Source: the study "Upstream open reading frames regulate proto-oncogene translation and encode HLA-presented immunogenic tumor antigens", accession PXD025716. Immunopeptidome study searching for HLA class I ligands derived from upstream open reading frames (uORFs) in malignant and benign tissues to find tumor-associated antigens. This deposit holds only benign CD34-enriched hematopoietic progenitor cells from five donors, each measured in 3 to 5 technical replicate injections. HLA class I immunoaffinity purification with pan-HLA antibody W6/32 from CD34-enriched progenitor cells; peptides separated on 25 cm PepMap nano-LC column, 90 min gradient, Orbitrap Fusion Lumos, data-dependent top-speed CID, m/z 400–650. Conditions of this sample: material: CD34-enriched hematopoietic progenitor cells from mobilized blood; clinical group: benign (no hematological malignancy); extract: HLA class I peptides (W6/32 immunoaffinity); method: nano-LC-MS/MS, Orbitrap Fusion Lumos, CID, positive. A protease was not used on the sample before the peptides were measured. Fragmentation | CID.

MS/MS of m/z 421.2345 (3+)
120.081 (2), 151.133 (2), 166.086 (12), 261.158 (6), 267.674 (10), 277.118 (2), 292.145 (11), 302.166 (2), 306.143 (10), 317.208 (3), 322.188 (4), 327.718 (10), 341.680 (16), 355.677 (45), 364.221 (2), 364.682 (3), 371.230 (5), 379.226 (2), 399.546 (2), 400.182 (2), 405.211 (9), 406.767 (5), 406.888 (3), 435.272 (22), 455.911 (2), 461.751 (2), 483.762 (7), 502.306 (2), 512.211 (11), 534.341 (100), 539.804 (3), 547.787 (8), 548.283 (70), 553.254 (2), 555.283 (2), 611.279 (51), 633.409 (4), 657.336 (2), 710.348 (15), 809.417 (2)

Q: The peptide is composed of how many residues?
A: Peptide length = 10 residues.

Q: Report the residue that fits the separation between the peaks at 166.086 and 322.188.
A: Delta = 156.102; match: arginine (R) (residue mass 156.101).

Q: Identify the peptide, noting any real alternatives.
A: EEDRVVVIRF - very high, 99%

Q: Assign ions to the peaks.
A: 120.08 = F immonium; 166.09 = y1; 267.67 = y4^2+; 306.14 = b5-18^2+; 317.21 = y5^2+; 322.19 = y2; 355.68 = b6-18^2+; 364.68 = b6^2+; 405.21 = b7-18^2+; 435.27 = y3; 461.75 = b8-18^2+; 502.31 = y8^2+; 512.21 = b4-18; 534.34 = y4; 539.80 = b9-18^2+; 611.28 = b5-18; 633.41 = y5; 710.35 = b6-18; 809.42 = b7-18

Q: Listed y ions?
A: y1, y2, y3, y4, y5 and y8.

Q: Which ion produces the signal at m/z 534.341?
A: m/z 534.341 is labelled y4, which refers to the last 4 residues (VIRF), charge 1+.

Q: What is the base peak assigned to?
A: Identity of m/z 534.341: y4 - the last 4 residues (VIRF), charge 1+.